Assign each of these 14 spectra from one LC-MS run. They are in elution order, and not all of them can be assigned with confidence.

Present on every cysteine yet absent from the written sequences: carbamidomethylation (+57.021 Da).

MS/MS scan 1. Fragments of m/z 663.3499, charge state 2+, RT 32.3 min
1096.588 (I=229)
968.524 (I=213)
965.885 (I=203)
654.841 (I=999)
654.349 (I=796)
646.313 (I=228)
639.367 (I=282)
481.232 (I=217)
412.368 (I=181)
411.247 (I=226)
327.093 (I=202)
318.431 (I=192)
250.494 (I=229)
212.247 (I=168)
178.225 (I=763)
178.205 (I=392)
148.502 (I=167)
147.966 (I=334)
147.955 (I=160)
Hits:
* QTQSK[GG]IDVHR (prob. 0.90)
Theoretical neutral mass: 1324.6848 Da
Matched intensity: 44%
Fragment assignments: y(3) = 411.247 | y(5) = 639.367 | y(7) = 968.524 | y(8) = 1096.588 | precursor-H2O++ = 654.349 | precursor-NH3++ = 654.841

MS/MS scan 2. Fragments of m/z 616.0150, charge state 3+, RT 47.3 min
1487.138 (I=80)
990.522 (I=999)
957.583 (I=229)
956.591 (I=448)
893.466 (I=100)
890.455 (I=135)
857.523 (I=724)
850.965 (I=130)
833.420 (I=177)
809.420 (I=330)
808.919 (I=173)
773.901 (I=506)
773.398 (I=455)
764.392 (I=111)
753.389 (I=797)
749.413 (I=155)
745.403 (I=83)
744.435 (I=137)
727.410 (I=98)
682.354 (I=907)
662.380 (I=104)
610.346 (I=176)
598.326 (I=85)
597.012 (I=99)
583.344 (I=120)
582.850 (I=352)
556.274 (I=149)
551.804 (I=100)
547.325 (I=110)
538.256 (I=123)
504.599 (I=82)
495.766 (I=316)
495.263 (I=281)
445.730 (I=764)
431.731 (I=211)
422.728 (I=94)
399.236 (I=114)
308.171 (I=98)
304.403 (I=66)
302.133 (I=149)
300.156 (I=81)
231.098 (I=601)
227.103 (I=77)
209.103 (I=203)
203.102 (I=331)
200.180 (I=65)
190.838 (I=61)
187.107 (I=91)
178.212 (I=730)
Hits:
* RIEPADAHVLQK[GG]NLK (prob. 0.75)
* RIEPADAHVLQKNLK[GG] (prob. 0.15)
Protein match: N-alpha-acetyltransferase 50 (NAA50, Q9GZZ1)
Position in protein: 141-155
Fragment assignments for the first candidate: y(5) = 744.435 | y(6) = 857.523 | y(7) = 956.591 | y(8)++ = 547.325 | y(9)++ = 582.850 | b(3) = 399.236 | b(6) = 682.354 | b(7) = 753.389 | b(8) = 890.455 | b(8)++ = 445.730 | b(9)++ = 495.263 | b(10)++ = 551.804 | y(5)-NH3 = 727.410 | precursor-NH3+++ = 610.346 | internal AH = 209.103 | internal EP = 227.103 | internal AHV = 308.171 | b(9)++ M+1 = 495.766

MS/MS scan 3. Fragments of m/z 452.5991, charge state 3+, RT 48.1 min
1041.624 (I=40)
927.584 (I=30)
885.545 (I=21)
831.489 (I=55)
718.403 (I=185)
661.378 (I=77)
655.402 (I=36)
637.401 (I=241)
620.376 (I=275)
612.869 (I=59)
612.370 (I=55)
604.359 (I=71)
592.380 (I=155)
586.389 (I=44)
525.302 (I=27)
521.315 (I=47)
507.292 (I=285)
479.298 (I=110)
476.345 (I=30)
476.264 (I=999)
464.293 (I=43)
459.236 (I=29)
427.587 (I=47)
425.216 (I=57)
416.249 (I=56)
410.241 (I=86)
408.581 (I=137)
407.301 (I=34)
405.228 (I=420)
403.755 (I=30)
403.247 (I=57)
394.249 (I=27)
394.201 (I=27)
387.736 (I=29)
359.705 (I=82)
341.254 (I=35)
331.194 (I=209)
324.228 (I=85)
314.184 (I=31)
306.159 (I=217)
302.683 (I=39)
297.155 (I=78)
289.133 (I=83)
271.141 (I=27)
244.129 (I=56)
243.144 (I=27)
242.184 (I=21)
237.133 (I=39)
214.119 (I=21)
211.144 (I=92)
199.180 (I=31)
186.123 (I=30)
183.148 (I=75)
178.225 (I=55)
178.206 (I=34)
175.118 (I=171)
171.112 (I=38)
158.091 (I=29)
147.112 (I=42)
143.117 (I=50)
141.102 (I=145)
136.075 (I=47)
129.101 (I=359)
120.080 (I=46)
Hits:
* EGKPLLK[GG]AVMR (prob. 0.99)
Theoretical neutral mass: 1354.7755 Da
Matched intensity: 60%
Protein match: Elongation factor 2 (EEF2, P13639)
Position in protein: 331-341
Fragment assignments: y(1) = 175.118 | y(2) = 306.159 | y(3) = 405.228 | y(4) = 476.264 | y(5) = 718.403 | y(5)++ = 359.705 | y(6) = 831.489 | y(6)++ = 416.249 | y(8) = 1041.624 | y(8)++ = 521.315 | b(5) = 525.302 | y(1)-NH3 = 158.091 | y(2)-NH3 = 289.133 | y(4)-NH3 = 459.236 | b(3)-H2O = 297.155 | b(5)-H2O = 507.292 | b(6)-H2O = 620.376 | internal AV-CO = 143.117 | internal AV = 171.112 | internal PL-CO = 183.148 | internal GK = 186.123 | internal PL = 211.144 | internal K[GG]A = 314.184 | internal PLL = 324.228 | internal PLLK[GG]A = 637.401

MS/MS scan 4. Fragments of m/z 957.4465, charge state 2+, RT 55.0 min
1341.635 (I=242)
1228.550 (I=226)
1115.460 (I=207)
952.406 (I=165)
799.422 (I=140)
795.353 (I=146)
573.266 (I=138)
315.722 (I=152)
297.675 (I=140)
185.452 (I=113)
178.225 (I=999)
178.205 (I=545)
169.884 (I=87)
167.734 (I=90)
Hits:
* TGDGK[GG]ILYSQCGDVMR (prob. 0.90)
Theoretical neutral mass: 1912.8771 Da
Matched intensity: 33%
Protein match: Myosin light polypeptide 6 (MYL6, P60660)
Position in protein: 22-37
Fragment assignments: y(8) = 952.406 | y(9) = 1115.460 | y(10) = 1228.550 | y(11) = 1341.635 | b(5) = 573.266 | b(7) = 799.422

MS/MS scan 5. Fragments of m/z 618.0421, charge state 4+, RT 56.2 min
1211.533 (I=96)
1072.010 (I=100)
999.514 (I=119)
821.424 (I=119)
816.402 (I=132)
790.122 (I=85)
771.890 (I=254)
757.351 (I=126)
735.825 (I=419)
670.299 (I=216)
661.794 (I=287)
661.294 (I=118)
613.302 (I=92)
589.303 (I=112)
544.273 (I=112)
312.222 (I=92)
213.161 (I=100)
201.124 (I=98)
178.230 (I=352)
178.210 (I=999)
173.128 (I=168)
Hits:
* SLK[GG]EAENLMQEEHDNQANVR (prob. 0.90)
Theoretical neutral mass: 2468.1350 Da
Matched intensity: 39%
Protein match: Antiviral innate immune response effector IFIT1 (IFIT1, P09914)
Position in protein: 74-93
Fragment assignments: y(7) = 816.402 | y(10) = 1211.533 | y(11)++ = 670.299 | y(12)++ = 735.825 | b(2) = 201.124 | b(8) = 999.514 | y(11)-H2O++ = 661.294 | y(11)-NH3++ = 661.794 | a(2) = 173.128

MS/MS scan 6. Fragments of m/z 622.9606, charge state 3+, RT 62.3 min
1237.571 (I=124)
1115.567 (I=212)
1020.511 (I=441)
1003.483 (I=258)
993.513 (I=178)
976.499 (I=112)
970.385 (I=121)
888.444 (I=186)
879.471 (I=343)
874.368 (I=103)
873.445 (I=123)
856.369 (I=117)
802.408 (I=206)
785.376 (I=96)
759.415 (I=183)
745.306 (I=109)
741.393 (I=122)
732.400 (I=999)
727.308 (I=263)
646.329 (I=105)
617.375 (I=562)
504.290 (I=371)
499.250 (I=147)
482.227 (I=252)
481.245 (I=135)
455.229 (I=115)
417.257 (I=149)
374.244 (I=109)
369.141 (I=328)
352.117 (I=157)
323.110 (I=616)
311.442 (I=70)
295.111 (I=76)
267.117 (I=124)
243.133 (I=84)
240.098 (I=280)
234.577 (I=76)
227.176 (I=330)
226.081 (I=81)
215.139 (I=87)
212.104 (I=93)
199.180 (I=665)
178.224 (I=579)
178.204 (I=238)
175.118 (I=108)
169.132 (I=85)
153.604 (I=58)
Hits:
* QQELMDENFDLSK[GG]R (prob. 0.99)
Theoretical neutral mass: 1865.8578 Da
Matched intensity: 47%
Protein match: Calcium-binding and coiled-coil domain-containing protein 2 (CALCOCO2, Q13137)
Position in protein: 300-313
Fragment assignments: y(1) = 175.118 | y(2) = 417.257 | y(3) = 504.290 | y(4) = 617.375 | y(5) = 732.400 | y(6) = 879.471 | y(7) = 993.513 | y(9) = 1237.571 | b(4) = 499.250 | b(6) = 745.306 | b(7) = 874.368 | y(7)-NH3 = 976.499 | b(2)-NH3 = 240.098 | b(3)-NH3 = 369.141 | b(4)-H2O = 481.245 | b(4)-NH3 = 482.227 | b(6)-H2O = 727.308 | b(8)-H2O = 970.385 | internal EL-CO = 215.139 | internal EL = 243.133

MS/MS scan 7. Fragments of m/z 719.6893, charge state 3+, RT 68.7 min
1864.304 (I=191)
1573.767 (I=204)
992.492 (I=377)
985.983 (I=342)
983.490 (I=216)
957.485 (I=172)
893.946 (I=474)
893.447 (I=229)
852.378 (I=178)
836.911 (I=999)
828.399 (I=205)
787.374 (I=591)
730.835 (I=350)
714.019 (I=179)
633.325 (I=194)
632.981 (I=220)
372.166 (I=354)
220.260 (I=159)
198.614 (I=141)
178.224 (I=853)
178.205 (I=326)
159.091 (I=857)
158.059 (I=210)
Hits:
* WGQIVLK[GG]NDHQEDFWK (prob. 0.70)
* WGQIVLKNDHQEDFWK[GG] (prob. 0.20)
Protein match: Aminopeptidase B (RNPEP, Q9H4A4)
Position in protein: 575-590
Fragment assignments for the first candidate: y(6) = 852.378 | y(10)++ = 730.835 | y(11) = 1573.767 | y(11)++ = 787.374 | y(12)++ = 836.911 | y(13)++ = 893.447 | y(14)++ = 957.485 | y(15)++ = 985.983 | b(3) = 372.166 | y(12)-NH3++ = 828.399 | precursor-NH3+++ = 714.019 | W immonium = 159.091 | y(13)++ M+1 = 893.946

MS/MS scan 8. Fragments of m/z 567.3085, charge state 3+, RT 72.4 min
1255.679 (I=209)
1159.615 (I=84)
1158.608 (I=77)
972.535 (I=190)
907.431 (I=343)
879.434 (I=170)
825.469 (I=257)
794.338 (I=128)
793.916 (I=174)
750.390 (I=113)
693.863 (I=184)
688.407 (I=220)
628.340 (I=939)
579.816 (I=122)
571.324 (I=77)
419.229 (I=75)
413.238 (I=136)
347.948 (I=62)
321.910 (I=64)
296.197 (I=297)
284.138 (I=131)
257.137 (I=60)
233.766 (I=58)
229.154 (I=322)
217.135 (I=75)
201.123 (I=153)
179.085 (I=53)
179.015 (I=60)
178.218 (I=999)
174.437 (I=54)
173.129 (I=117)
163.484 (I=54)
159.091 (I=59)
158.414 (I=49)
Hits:
* LSLMPWFHGK[GG]ITR (prob. 0.99)
Theoretical neutral mass: 1698.9028 Da
Matched intensity: 56%
Protein match: Tyrosine-protein kinase CSK (CSK, P41240)
Position in protein: 77-89
Fragment assignments: y(5) = 688.407 | y(6) = 825.469 | y(6)++ = 413.238 | y(7) = 972.535 | y(8) = 1158.608 | y(8)++ = 579.816 | y(9) = 1255.679 | y(9)++ = 628.340 | y(10)++ = 693.863 | y(11)++ = 750.390 | y(12)++ = 793.916 | b(2) = 201.123 | b(3)-H2O = 296.197 | a(2) = 173.129 | internal PW = 284.138 | W immonium = 159.091 | y(8) M+1 = 1159.615

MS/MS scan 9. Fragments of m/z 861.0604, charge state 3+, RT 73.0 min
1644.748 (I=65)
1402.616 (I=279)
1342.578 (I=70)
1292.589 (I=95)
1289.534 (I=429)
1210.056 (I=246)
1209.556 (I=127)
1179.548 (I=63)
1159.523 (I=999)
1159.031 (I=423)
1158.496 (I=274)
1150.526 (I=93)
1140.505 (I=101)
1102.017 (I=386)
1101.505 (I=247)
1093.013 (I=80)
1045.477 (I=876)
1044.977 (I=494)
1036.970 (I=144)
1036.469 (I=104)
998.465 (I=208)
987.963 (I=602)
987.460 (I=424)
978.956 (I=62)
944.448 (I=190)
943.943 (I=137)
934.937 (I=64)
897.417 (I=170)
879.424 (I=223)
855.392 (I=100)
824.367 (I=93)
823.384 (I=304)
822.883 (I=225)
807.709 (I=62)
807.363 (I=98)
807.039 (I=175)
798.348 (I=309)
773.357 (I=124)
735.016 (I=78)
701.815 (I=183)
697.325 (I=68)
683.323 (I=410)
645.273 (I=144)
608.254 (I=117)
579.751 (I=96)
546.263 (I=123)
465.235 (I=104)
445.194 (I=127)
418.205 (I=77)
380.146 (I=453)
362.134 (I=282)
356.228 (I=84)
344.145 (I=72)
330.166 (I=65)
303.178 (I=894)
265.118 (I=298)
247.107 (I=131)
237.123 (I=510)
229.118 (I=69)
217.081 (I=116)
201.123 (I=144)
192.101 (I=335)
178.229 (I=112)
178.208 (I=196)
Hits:
* YTDLDSELK[GG]IMCTVDHQDQR (prob. 0.99)
Theoretical neutral mass: 2580.1585 Da
Matched intensity: 84%
Protein match: E3 ubiquitin-protein ligase RNF213 (RNF213, Q63HN8)
Position in protein: 1314-1333
Fragment assignments: y(2) = 303.178 | y(3) = 418.205 | y(4) = 546.263 | y(5) = 683.323 | y(6) = 798.348 | y(7) = 897.417 | y(8) = 998.465 | y(9) = 1158.496 | y(9)++ = 579.751 | y(10) = 1289.534 | y(10)++ = 645.273 | y(11) = 1402.616 | y(11)++ = 701.815 | y(12) = 1644.748 | y(12)++ = 822.883 | y(13)++ = 879.424 | y(14)++ = 943.943 | y(15)++ = 987.460 | y(16)++ = 1044.977 | y(18)++ = 1159.031 | y(19)++ = 1209.556 | b(2) = 265.118 | b(3) = 380.146 | b(5) = 608.254 | b(9) = 1179.548 | y(14)-H2O++ = 934.937 | y(15)-NH3++ = 978.956 | y(16)-NH3++ = 1036.469 | y(17)-NH3++ = 1093.013 | y(18)-NH3++ = 1150.526 | b(2)-H2O = 247.107 | b(3)-H2O = 362.134 | a(2) = 237.123 | precursor-NH3+++ = 855.392 | internal TV = 201.123 | internal TD = 217.081 | internal DL = 229.118 | internal TDL = 330.166 | internal DLD = 344.145 | internal LK[GG] = 356.228 | internal TDLD = 445.194 | y(12)++ M+1 = 823.384 | y(14)++ M+1 = 944.448 | y(15)++ M+1 = 987.963 | y(16)-NH3++ M+1 = 1036.970 | y(16)++ M+1 = 1045.477 | y(18)++ M+1 = 1159.523 | y(19)++ M+1 = 1210.056

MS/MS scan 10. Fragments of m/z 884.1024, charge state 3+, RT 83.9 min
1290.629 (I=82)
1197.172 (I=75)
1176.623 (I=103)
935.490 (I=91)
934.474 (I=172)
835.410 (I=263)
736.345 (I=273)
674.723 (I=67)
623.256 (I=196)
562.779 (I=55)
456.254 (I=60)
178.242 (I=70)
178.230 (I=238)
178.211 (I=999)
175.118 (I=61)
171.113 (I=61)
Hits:
* GLLDQNGFTADDINK[GG]VVLCGGSSR (prob. 0.90)
Theoretical neutral mass: 2649.2817 Da
Matched intensity: 41%
Protein match: Heat shock 70 kDa protein 14 (HSPA14, Q0VDF9)
Position in protein: 317-340
Fragment assignments: y(1) = 175.118 | y(6) = 623.256 | y(7) = 736.345 | y(8) = 835.410 | y(9) = 934.474 | y(10) = 1176.623 | b(2) = 171.113 | internal NK[GG]V = 456.254

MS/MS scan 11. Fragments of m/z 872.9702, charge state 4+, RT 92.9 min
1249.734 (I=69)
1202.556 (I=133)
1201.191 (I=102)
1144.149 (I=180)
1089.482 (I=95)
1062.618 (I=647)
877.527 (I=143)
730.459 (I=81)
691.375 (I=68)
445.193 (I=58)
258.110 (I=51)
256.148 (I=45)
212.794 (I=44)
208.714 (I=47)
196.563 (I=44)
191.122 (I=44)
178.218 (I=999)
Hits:
* MGEAIETTQQLYPSLLERNPNLLFTLK[GG]VR (prob. 0.60)
Fragment assignments: y(5) = 730.459 | y(6) = 877.527 | y(17)++ = 1062.618 | y(18)++ = 1144.149 | b(10) = 1089.482 | b(11) = 1202.556 | internal GEA = 258.110

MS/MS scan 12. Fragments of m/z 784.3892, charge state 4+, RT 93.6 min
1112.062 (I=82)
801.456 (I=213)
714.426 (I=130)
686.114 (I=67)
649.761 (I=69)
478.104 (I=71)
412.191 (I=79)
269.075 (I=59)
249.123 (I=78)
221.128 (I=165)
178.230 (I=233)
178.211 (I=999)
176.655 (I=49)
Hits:
* TFYVQADSPEEMHSWIK[GG]AVSGAIVAQR (prob. 0.60)
Fragment assignments: y(7) = 714.426 | y(8) = 801.456 | y(19)++ = 1112.062 | b(2) = 249.123 | b(3) = 412.191 | a(2) = 221.128

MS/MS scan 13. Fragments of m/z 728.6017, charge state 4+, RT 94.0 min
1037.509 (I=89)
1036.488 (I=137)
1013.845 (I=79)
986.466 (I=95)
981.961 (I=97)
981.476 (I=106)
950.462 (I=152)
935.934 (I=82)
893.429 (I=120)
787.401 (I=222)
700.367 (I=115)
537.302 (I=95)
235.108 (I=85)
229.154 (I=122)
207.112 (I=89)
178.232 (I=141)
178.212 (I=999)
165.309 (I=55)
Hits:
* FSYK[GG]SITTDDWKDFLYSYFKDK (prob. 0.85)
* FSYKSITTDDWK[GG]DFLYSYFKDK (prob. 0.05)
Theoretical neutral mass: 2910.3752 Da
Matched intensity: 35%
Protein match: Leukotriene A-4 hydrolase (LTA4H, P09960)
Position in protein: 415-436
Fragment assignments for the first candidate: y(4) = 537.302 | y(5) = 700.367 | y(6) = 787.401 | y(7) = 950.462 | y(16)++ = 1036.488 | b(2) = 235.108 | b(15)++ = 981.476 | a(2) = 207.112

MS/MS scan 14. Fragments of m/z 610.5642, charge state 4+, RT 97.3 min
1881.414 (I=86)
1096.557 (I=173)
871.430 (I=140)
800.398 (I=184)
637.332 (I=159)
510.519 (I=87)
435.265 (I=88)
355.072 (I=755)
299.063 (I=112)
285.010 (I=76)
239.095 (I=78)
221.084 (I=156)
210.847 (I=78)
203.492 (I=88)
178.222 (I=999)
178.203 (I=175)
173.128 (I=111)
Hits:
* SLAK[GG]TIVADAMQGPAAYSDLFR (prob. 0.60)
Fragment assignments: y(3) = 435.265 | y(5) = 637.332 | y(6) = 800.398 | y(7) = 871.430 | y(10) = 1096.557 | a(2) = 173.128

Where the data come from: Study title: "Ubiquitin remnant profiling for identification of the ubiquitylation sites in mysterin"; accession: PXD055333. The sample is from Homo sapiens. Protein digestion was performed with trypsin. The instrument in this experiment was Orbitrap Fusion Lumos; ions were fragmented by HCD.